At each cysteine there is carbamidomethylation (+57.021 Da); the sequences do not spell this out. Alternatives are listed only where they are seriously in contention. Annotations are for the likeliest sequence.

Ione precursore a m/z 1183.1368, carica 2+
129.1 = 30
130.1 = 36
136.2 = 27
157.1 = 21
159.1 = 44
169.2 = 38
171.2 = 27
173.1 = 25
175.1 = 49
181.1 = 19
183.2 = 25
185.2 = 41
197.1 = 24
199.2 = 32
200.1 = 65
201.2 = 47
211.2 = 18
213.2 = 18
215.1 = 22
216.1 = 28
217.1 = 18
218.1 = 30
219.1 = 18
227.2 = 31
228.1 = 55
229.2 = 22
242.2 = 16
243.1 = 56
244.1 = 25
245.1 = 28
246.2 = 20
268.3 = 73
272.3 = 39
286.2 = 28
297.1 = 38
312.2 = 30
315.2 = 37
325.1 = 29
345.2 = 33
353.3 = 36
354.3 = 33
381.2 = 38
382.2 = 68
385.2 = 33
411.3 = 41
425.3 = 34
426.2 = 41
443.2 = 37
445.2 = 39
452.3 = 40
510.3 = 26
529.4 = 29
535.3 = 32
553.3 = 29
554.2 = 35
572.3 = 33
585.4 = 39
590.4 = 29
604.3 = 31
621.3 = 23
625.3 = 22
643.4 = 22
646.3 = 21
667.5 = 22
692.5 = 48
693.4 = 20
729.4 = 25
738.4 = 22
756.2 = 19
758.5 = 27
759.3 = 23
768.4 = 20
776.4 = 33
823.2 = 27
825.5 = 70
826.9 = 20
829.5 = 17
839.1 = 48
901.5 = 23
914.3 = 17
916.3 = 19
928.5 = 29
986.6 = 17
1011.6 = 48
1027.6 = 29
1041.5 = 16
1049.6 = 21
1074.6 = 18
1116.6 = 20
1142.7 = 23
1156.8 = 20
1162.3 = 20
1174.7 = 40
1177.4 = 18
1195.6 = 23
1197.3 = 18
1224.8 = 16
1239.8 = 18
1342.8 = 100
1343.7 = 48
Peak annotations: y1 (175.1); y5 (529.4); y8 (768.4); y9 (825.5); y10 (1011.6); y13 (1342.8); b3 (286.2); b8 (667.5); b9 (738.4); y1-H2O (157.1); b2-H2O (211.2); b4-H2O (325.1); b5-H2O (382.2); a4 (315.2); imm(Y) (136.2); imm(W) (159.1); y13 isotope (1343.7)
Candidates, best first:
  EVGGGAPVAIATPAYWGPAALGALR | high
PTMs: none | Elemental formula: C109H169N29O30 | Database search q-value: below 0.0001 | Protein match: Molecular chaperone (MSMEG_0692, A0QQB2) | Protein positions: 87-111 | Observed mass: 2364.259 Da | Stretches of unproven order: E1-G3, G4-V8, I10-T12, P13-Y15, P18-A20, L21-L24

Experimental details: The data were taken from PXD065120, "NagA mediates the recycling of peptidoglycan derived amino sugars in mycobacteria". The sample analysed here came from Mycolicibacterium smegmatis. Sample details: material: whole cells; medium: Middlebrook 7H9; time: mid-exponential phase (OD600 0.8); genotype: nagA deletion mutant. Protein cleavage by trypsin. The mass spectrometer used for acquisition was Orbitrap Fusion. MS2 resolution: low (0.5 m/z tolerance).